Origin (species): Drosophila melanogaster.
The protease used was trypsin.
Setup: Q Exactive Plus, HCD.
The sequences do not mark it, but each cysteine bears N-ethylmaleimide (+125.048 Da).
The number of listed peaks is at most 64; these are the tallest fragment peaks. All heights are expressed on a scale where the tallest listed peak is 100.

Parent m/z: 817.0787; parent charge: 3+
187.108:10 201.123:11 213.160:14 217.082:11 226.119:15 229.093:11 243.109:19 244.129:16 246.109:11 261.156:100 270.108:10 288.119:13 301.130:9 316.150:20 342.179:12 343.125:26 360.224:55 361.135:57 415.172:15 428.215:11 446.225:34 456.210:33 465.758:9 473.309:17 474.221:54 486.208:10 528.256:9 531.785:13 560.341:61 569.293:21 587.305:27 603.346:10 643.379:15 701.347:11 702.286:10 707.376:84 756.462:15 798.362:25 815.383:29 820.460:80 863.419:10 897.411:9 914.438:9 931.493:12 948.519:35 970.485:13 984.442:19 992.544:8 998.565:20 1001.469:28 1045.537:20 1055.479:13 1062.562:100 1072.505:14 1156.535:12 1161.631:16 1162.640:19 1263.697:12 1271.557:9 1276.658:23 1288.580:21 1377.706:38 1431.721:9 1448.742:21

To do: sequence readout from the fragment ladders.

Given a precursor m/z of 817.0787 and a charge of 3+, the neutral mass equals 2448.214 Da.

y series from the C-terminal end, starting value H2O + H+ (19.018):
y2 261.156: +242.138 = a mass that would fit E + L/I, or K + N
y3 360.224: +99.068 = V
y4 473.309: +113.085 = L/I
y5 560.341: +87.032 = S
y6 707.376: +147.035 = M(+15.99)
y7 820.460: +113.084 = L/I
y8 948.519: +128.059 = Q
y9 1062.562: +114.043 = N
y10 1161.631: +99.069 = V
y11 1276.658: +115.027 = D
y12 1377.706: +101.048 = T
y13 1448.742: +71.036 = A
Last y ion to whole peptide (MH+): 1000.48 = a stretch of undetermined residues

b-ion ladder, read starting at the N-terminus, from a single proton (1.007):
b ion 246.109: +245.102 = a mass that would fit M + N
b ion 361.135: +115.026 = D
b ion 474.221: +113.086 = L/I
b ion 587.305: +113.084 = L/I
b ion 701.347: +114.042 = N
b ion 815.383: +114.036 = N
b ion 1001.469: +186.086 = W
b ion 1072.505: +71.036 = A
b ion 1288.580: +216.075 = a mass that would fit D + T, or E + S

What the steps support is [245.102]DLLNNWATDVNQLM[+15.9949]SLV[242.138]; they leave the rest open. I and L are not distinguished.

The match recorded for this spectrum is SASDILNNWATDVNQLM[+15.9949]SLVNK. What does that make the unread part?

245.102: SAS, 245.101 by calculation
242.138: NK, 242.138 by calculation
Total: 2448.195 Da calculated, 2448.214 Da from the precursor.

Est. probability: 99%
Peak assignments:
m/z 201.123: internal SL
m/z 213.160: internal LV
m/z 217.082: internal TD
m/z 229.093: internal NN
m/z 243.109: internal NQ
m/z 244.129: y_2-17
m/z 246.109: b_3
m/z 261.156: y_2
m/z 270.108: internal ATD-18
m/z 288.119: internal ATD
m/z 301.130: internal NW
m/z 316.150: internal SDI
m/z 342.179: internal LNN
m/z 343.125: b_4-18
m/z 360.224: y_3
m/z 361.135: b_4
m/z 415.172: internal NNW
m/z 446.225: a_5
m/z 456.210: b_5-18
m/z 465.758: y_8-18^2+
m/z 473.309: y_4
m/z 474.221: b_5
m/z 486.208: internal NNWA
m/z 528.256: internal LNNW
m/z 531.785: y_9^2+
m/z 560.341: y_5
m/z 569.293: b_6-18
m/z 587.305: b_6
m/z 643.379: y_6-64
m/z 701.347: b_7
m/z 707.376: y_6
m/z 756.462: y_7-64
m/z 798.362: b_8-17
m/z 815.383: b_8
m/z 820.460: y_7
m/z 931.493: y_8-17
m/z 948.519: y_8
m/z 984.442: b_9-17
m/z 998.565: y_9-64
m/z 1001.469: b_9
m/z 1045.537: y_9-17
m/z 1055.479: b_10-17
m/z 1062.562: y_9
m/z 1072.505: b_10
m/z 1156.535: b_11-17
m/z 1161.631: y_10
m/z 1162.640: y_10 13C
m/z 1271.557: b_12-17
m/z 1276.658: y_11
m/z 1288.580: b_12
m/z 1377.706: y_12
m/z 1431.721: y_13-17
m/z 1448.742: y_13